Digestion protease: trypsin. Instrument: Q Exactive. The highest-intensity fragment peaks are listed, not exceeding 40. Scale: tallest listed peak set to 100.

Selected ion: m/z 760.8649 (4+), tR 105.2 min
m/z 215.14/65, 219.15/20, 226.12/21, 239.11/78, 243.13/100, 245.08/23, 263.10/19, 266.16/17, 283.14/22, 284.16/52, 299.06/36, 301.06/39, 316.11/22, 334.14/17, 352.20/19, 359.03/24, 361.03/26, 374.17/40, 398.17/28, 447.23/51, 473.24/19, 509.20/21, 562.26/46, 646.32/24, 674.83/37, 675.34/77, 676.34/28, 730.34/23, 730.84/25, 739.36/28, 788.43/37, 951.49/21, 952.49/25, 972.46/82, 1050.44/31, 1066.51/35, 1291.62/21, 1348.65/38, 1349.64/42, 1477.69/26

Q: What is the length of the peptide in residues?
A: The peptide is 26 residues long.

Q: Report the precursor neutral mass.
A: By the relation M = (m/z − 1.00728) × 4, M is 3039.430 Da.

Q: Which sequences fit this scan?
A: {"LEMVDEAFDVLSTIEGPQDYLLDYHK": "99%"}

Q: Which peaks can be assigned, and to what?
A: a2 215.14; int PQ 226.12; b2 243.13; int DE 245.08; int FD 263.10; int GPQ 283.14; int DEA 316.11; int AFD 334.14; b3 374.17; int GPQD 398.17; y3 447.23; b4 473.24; y4 562.26; y10(2+) 646.32; y11(2+) 674.83; y5 675.34; y12-H2O(2+) 730.34; y12-NH3(2+) 730.84; y12(2+) 739.36; y6 788.43; y7 951.49; y7 M+1 952.49; b9 1050.44; y8 1066.51; y10 1291.62; y11 1348.65; b12 1349.64; y12 1477.69

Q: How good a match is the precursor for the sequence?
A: Taking 760.8679 as the calculated m/z, the error equals -3.9 ppm.

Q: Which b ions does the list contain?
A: b2, b3, b4, b9 and b12.

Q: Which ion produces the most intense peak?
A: That peak, m/z 243.13, is b2: the first 2 residues (LE), charge 1+.

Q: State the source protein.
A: Uncharacterized protein (NITMOv2_0971, A0A0K2G8Y3), residues 346 to 371.